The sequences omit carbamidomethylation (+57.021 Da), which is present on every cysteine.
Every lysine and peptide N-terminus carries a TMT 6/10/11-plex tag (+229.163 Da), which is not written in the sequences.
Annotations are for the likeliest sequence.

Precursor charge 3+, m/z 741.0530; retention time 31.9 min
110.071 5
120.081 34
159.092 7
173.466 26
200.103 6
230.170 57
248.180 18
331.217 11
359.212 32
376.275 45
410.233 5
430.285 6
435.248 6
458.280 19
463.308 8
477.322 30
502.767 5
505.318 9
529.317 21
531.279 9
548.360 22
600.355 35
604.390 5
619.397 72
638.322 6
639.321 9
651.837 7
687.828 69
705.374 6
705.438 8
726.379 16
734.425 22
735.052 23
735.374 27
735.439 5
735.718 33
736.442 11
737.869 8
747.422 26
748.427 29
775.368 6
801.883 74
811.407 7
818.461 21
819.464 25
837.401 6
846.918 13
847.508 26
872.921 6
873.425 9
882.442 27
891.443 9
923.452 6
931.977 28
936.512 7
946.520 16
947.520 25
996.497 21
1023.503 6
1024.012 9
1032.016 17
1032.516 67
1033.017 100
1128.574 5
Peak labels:
619.397: y(4)
230.170: intact tag
376.275: y(1)
600.355: b(4)
120.081: imm. F
359.212: b(1)
477.322: y(2)
931.977: y(16)^2
735.374: parent-NH3^3
882.442: y(15)^2
847.508: y(6)
747.422: b(5)
735.052: parent-H2O^3
734.425: y(5)
548.360: y(3)
529.317: b(3)
818.461: b(6)
458.280: b(2)
946.520: b(7)
846.918: y(14)^2
331.217: a(1)
737.869: y(12)^2
811.407: y(13)^2
200.103: int. AQ
430.285: a(2)
638.322: y(10)^2
1128.574: y(9)
Proposed peptide: EVAAFAQFGSDLDAATK + a sodium ion in place of a proton (+21.982 Da) (site open)
How sure: very likely, 90%
Protein's organism: Chaetomium thermophilum

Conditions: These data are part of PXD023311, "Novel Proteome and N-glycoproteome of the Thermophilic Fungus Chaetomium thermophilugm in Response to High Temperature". The analysed material came from Thermochaetoides thermophila. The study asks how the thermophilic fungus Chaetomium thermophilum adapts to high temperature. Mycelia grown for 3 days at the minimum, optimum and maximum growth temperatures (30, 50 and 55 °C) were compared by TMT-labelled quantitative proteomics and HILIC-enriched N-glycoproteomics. The sample: strain: CGMCC 3.17990; material: mycelium; medium: CCM medium; time: 3 days growth; temperature: 30, 50 and 55 °C mixed in one TMT set; fraction: 16. The peptides result from digestion with trypsin. Run on Q Exactive Plus, fragmented with HCD.